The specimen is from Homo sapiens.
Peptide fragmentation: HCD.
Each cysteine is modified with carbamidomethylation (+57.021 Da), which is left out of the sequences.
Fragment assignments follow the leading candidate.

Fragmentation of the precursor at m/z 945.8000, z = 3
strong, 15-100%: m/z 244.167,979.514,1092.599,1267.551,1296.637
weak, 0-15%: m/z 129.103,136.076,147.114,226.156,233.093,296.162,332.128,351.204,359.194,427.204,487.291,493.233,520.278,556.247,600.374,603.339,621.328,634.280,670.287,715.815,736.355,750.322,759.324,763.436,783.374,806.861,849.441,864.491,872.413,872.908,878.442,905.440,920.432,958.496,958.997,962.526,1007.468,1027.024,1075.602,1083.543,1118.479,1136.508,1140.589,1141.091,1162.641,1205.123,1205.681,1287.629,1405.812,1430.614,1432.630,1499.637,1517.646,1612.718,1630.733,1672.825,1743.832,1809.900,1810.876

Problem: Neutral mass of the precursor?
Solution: 2834.378 Da, calculated as (m/z − 1.00728) × 3.

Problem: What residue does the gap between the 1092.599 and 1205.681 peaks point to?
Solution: The distance between the peaks is 113.082, which fits the residue mass of leucine or isoleucine (L/I), 113.084.

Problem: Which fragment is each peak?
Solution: 129.103 y1-H2O; 136.076 imm(Y); 147.114 y1; 226.156 y2-H2O; 244.167 y2; 296.162 b3; 332.128 internal AME; 359.194 y3; 427.204 b4; 487.291 y4; 493.233 internal IDTY; 520.278 internal YIKD; 556.247 b5; 600.374 y5; 603.339 y10²⁺; 634.280 b11²⁺; 670.287 b6; 715.815 b12²⁺; 750.322 b13-H2O²⁺; 759.324 b13²⁺; 763.436 y6; 783.374 b7; 806.861 b14-H2O²⁺; 864.491 y7; 872.413 b15²⁺; 872.908 b15²⁺ iso1; 920.432 b8; 958.496 y16²⁺; 958.997 y16²⁺ iso1; 979.514 y8; 1007.468 b9; 1027.024 y17²⁺; 1092.599 y9; 1136.508 b10; 1140.589 y19²⁺; 1141.091 y19²⁺ iso1; 1205.681 y10; 1267.551 b11; 1287.629 b22-H2O²⁺; 1296.637 b22²⁺; 1405.812 y12; 1430.614 b12; 1499.637 b13-H2O; 1517.646 b13; 1612.718 b14-H2O; 1630.733 b14; 1743.832 b15

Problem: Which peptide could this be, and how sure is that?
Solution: {"(-17.03)-QIAMENIHSEMYSLLIDTYIKDPK": 0.90}

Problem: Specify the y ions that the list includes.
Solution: y1, y2, y3, y4, y5, y6, y7, y8, y9, y10, y12, y16, y17 and y19.

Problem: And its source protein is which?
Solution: Ribonucleoside-diphosphate reductase subunit M2 (RRM2, P31350), residues 165 to 188.

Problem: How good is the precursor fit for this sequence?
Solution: Error in ppm: -3.1 (calculated m/z 945.8030).